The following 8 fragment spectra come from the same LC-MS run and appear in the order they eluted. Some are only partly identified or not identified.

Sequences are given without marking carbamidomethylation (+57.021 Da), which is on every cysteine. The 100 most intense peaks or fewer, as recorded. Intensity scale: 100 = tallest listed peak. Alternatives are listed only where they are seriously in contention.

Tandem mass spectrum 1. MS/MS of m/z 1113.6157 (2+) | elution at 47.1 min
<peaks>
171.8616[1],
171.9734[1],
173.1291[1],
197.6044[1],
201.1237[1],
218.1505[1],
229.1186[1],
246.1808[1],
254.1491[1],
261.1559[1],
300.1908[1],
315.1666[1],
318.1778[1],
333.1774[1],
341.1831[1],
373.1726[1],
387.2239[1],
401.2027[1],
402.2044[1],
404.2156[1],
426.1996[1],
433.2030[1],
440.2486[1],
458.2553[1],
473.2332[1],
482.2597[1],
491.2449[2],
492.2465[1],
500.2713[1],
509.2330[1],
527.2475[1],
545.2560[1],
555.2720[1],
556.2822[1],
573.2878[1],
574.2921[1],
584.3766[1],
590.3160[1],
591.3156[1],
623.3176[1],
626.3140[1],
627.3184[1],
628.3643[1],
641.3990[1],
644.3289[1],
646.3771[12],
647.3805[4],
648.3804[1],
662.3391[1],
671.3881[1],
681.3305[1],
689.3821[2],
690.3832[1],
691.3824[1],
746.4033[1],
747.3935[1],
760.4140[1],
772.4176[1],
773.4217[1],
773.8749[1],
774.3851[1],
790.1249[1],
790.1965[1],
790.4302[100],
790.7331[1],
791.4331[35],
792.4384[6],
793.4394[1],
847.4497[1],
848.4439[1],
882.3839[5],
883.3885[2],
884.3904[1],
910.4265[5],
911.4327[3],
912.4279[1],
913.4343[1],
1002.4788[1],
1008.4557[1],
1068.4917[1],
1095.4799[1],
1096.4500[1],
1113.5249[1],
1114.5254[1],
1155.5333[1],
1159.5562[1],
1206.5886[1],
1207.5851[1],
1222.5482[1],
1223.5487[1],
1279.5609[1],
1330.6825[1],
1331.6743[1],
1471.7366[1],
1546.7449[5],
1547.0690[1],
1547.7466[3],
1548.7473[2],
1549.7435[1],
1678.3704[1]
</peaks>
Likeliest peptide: unknown
Precursor neutral mass: 2225.217 Da

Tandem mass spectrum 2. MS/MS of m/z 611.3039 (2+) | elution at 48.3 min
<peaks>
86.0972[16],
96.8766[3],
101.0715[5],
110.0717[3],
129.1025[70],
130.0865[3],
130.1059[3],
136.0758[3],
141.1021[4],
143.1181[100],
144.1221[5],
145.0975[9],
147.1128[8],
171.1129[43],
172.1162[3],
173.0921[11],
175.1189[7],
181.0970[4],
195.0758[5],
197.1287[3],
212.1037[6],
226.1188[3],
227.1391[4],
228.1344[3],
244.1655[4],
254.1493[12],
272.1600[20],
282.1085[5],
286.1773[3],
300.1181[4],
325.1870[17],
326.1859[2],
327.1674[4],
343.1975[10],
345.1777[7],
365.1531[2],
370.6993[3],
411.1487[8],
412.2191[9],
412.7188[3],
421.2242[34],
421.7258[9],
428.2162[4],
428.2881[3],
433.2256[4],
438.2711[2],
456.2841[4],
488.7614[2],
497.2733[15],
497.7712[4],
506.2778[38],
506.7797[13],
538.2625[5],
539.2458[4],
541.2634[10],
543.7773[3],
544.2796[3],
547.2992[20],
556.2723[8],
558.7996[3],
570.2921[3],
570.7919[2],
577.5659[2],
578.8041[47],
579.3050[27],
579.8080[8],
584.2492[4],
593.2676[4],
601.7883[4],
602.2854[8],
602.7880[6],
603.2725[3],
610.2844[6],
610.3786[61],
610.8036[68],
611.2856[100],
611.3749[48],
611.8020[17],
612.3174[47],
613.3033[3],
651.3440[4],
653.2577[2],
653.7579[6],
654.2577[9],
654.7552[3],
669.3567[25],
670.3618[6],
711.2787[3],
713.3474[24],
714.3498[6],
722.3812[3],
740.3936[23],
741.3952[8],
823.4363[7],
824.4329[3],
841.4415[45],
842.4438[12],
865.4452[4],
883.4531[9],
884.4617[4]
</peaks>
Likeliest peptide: no confident match
Precursor neutral mass: 1220.593 Da

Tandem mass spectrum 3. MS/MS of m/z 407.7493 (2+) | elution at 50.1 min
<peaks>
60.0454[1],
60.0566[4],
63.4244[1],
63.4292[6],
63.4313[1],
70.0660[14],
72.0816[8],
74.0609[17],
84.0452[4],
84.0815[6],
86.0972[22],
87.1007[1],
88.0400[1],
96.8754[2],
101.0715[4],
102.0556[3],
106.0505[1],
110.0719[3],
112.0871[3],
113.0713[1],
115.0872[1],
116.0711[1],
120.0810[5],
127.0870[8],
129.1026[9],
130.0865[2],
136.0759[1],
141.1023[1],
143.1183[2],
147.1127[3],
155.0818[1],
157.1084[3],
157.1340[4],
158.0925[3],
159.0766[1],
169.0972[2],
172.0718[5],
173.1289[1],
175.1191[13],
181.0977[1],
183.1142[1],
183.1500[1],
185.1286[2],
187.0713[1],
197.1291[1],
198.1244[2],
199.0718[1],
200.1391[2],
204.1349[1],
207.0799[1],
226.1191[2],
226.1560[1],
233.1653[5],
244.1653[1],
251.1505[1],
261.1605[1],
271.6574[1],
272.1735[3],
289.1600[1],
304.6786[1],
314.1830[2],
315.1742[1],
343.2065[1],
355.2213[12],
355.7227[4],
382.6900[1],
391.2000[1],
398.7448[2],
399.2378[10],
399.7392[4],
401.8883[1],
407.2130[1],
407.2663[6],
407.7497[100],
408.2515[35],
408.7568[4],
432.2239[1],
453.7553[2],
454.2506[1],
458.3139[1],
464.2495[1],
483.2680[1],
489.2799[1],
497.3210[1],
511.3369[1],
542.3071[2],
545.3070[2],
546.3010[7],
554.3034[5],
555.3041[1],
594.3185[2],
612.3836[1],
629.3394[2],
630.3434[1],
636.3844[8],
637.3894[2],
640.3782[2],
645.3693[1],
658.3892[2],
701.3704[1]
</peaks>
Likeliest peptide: RLLAGER (0.75) / something unlisted (0.25)
Precursor neutral mass: 813.484 Da
Marked peaks:
m/z 175.1191: y1
m/z 432.2239: y4
m/z 545.3070: y5
m/z 658.3892: y6
m/z 511.3369: b5
m/z 640.3782: b6
m/z 157.1084: y1-H2O
m/z 158.0925: y1-NH3
m/z 612.3836: a6
m/z 398.7448: prec-H2O++
m/z 399.2378: prec-NH3++
m/z 407.7497: prec++
m/z 84.0452: immonium E-H2O
m/z 86.0972: immonium L/I
m/z 102.0556: immonium E
m/z 112.0871: immonium R-NH3
m/z 87.1007: immonium L/I isotope
m/z 399.7392: prec-NH3++ isotope
m/z 408.2515: prec++ isotope
m/z 408.7568: prec++ 2nd isotope

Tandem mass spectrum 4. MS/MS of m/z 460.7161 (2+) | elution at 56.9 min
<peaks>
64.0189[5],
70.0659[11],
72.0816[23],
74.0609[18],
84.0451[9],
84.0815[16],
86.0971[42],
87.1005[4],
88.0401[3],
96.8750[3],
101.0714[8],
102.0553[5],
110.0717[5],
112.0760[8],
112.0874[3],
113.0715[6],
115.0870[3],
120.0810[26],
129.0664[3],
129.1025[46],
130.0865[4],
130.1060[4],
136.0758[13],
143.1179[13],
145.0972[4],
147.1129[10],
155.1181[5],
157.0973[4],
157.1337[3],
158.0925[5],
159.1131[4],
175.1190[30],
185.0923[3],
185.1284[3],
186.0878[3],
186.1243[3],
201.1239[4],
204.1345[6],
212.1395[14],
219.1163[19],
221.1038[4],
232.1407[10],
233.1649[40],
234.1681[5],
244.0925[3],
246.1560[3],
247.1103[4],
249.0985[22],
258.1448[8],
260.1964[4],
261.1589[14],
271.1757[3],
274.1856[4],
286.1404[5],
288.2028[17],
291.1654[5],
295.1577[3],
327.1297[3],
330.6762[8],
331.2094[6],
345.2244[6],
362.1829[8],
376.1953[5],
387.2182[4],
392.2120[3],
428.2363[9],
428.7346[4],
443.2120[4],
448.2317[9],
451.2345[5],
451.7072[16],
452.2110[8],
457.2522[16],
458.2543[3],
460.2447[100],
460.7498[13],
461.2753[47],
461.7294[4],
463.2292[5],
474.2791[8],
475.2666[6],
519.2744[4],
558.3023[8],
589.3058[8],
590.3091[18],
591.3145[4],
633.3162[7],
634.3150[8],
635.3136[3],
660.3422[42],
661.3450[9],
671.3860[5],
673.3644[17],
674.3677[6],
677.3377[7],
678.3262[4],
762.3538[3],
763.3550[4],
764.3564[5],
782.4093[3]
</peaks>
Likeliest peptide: not identified
Precursor neutral mass: 919.418 Da

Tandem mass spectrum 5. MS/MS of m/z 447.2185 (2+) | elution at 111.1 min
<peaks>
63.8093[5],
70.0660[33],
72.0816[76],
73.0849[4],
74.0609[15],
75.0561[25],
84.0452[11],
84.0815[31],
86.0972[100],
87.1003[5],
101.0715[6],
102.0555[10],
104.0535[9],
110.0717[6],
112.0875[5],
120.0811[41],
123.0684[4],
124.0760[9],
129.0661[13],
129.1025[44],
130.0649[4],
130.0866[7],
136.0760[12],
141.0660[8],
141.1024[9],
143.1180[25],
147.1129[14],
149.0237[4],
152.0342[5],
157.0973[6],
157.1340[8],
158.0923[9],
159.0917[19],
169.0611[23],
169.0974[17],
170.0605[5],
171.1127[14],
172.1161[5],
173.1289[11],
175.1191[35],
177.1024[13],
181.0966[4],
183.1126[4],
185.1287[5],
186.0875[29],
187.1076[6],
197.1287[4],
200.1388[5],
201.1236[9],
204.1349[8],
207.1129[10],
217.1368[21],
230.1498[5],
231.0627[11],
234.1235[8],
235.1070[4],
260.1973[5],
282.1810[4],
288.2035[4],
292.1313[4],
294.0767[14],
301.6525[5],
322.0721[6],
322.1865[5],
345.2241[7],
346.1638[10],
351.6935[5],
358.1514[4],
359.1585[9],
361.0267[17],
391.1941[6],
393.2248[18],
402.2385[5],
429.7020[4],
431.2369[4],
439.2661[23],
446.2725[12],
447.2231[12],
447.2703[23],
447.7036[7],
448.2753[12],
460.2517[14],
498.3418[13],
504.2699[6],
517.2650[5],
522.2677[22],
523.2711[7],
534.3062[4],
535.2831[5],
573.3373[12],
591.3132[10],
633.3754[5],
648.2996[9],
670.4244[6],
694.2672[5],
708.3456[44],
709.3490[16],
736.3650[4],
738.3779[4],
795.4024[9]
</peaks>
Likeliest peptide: GQWEAFR (0.90)
Precursor error: +3.7 ppm
Share of listed intensity explained: 25%
Precursor neutral mass: 892.422 Da
Marked peaks:
m/z 175.1191: y1
m/z 322.1865: y2
m/z 393.2248: y3
m/z 522.2677: y4
m/z 708.3456: y5
m/z 186.0875: b2
m/z 346.1638: y5-NH3++
m/z 169.0611: b2-NH3
m/z 158.0923: a2
m/z 84.0452: immonium E-H2O
m/z 101.0715: immonium Q
m/z 102.0555: immonium E
m/z 112.0875: immonium R-NH3
m/z 120.0811: immonium F
m/z 159.0917: immonium W
m/z 523.2711: y4 isotope
m/z 709.3490: y5 isotope

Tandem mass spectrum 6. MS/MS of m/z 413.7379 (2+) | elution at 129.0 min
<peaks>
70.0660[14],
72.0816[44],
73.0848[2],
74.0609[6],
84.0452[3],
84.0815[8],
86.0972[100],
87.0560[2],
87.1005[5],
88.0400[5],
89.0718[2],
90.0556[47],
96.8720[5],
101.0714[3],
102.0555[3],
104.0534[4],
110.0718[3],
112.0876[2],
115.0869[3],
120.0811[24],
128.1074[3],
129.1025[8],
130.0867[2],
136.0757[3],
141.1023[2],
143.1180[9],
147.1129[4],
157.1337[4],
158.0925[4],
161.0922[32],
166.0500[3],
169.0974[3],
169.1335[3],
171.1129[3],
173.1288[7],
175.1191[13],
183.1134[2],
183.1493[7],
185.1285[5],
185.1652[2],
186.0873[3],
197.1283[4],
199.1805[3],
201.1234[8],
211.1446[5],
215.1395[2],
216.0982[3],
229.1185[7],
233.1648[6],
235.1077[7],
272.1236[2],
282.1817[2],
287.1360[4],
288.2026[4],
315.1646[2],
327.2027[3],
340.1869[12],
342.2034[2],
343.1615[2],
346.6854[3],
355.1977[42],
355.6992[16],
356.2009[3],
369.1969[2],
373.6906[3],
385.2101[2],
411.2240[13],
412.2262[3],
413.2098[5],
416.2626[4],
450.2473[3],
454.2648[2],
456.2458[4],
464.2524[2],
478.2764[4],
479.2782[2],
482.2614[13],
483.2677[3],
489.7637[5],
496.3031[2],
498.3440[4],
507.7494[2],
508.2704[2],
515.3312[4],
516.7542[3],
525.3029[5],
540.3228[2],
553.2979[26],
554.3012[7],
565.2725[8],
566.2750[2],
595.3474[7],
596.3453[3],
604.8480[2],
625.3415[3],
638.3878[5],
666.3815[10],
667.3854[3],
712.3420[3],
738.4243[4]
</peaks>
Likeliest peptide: APIEAALAA (0.85) / something unlisted (0.15)
Precursor error: +2.0 ppm
Share of listed intensity explained: 46%
Precursor neutral mass: 825.461 Da
Marked peaks:
m/z 90.0556: y1
m/z 161.0922: y2
m/z 169.0974: b2
m/z 282.1817: b3
m/z 411.2240: b4
m/z 482.2614: b5
m/z 553.2979: b6
m/z 666.3815: b7
m/z 327.2027: y4-H2O
m/z 464.2524: b5-H2O
m/z 141.1023: a2
m/z 454.2648: a5
m/z 525.3029: a6
m/z 638.3878: a7
m/z 272.1236: internal EAA
m/z 340.1869: internal PIE
m/z 385.2101: internal IEAA
m/z 595.3474: internal PIEAAL
m/z 70.0660: immonium P
m/z 84.0452: immonium E-H2O
m/z 86.0972: immonium L/I
m/z 102.0555: immonium E
m/z 87.1005: immonium L/I isotope
m/z 412.2262: b4 isotope
m/z 483.2677: b5 isotope
m/z 554.3012: b6 isotope
m/z 596.3453: internal PIEAAL isotope
m/z 667.3854: b7 isotope

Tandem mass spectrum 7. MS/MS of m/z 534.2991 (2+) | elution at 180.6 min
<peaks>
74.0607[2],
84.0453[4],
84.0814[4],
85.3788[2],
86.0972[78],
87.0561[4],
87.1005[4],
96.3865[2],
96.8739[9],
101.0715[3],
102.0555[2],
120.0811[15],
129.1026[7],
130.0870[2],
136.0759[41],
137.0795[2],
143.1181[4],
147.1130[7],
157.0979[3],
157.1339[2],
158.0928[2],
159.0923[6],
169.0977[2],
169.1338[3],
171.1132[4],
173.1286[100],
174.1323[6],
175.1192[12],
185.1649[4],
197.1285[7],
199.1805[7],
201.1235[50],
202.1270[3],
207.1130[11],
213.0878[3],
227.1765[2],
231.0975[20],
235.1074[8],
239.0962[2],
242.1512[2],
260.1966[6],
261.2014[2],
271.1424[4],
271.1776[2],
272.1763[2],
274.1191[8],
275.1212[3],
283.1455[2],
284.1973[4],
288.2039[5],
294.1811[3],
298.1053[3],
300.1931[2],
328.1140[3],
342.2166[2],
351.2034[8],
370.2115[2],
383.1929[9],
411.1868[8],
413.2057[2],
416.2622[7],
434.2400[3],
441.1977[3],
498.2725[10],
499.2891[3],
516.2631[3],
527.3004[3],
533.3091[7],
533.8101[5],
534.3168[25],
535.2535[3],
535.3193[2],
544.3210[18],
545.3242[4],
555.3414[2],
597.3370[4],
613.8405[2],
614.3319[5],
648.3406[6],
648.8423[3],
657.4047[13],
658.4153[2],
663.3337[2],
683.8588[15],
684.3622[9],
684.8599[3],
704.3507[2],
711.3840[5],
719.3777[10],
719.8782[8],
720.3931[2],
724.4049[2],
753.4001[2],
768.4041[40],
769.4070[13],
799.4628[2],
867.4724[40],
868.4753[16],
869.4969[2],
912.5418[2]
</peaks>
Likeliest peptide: (pyro)-QADLLQQLR (0.60) / something unlisted (0.40)
Precursor neutral mass: 1066.584 Da
Marked peaks:
m/z 175.1192: y1
m/z 288.2039: y2
m/z 416.2622: y3
m/z 544.3210: y4
m/z 657.4047: y5
m/z 298.1053: b3
m/z 411.1868: b4
m/z 158.0928: y1-NH3
m/z 271.1776: y2-NH3
m/z 84.0453: a1
m/z 383.1929: a4
m/z 370.2115: internal LQQ
m/z 86.0972: immonium L/I
m/z 101.0715: immonium Q
m/z 87.1005: immonium L/I isotope
m/z 545.3242: y4 isotope

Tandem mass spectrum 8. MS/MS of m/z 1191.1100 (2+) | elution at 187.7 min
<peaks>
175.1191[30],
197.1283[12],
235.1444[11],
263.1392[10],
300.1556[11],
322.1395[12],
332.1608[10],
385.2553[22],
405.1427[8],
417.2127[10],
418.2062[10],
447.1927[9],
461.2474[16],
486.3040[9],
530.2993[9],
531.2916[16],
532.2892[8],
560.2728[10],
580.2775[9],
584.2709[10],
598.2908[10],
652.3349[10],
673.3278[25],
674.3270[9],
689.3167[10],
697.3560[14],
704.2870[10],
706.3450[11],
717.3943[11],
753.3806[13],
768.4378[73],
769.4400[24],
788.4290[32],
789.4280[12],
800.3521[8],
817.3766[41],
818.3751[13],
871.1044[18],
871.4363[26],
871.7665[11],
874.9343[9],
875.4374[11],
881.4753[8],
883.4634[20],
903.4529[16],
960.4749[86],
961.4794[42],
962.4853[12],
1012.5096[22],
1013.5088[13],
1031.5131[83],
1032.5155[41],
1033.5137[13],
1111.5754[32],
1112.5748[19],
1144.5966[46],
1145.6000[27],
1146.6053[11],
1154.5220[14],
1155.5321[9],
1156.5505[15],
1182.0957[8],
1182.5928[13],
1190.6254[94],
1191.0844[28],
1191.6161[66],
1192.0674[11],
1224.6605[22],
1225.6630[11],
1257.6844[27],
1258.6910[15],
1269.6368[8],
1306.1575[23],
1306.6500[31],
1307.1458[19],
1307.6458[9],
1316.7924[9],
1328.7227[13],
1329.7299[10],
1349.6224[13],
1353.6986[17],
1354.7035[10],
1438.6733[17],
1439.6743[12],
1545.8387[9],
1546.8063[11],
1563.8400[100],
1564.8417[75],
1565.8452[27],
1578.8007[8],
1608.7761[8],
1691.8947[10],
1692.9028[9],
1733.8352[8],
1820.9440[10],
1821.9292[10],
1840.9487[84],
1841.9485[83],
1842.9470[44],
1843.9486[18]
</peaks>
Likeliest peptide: no confident match
Precursor neutral mass: 2380.205 Da

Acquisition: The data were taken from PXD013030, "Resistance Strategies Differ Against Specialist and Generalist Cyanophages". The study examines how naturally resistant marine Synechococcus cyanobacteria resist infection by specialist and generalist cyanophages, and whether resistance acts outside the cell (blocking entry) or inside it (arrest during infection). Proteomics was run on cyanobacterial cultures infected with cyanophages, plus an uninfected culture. The sample: organism: Synechococcus; treatment: cyanophage infection. The proteins had been digested by trypsin. Acquisition details: instrument Q Exactive, fragmentation HCD.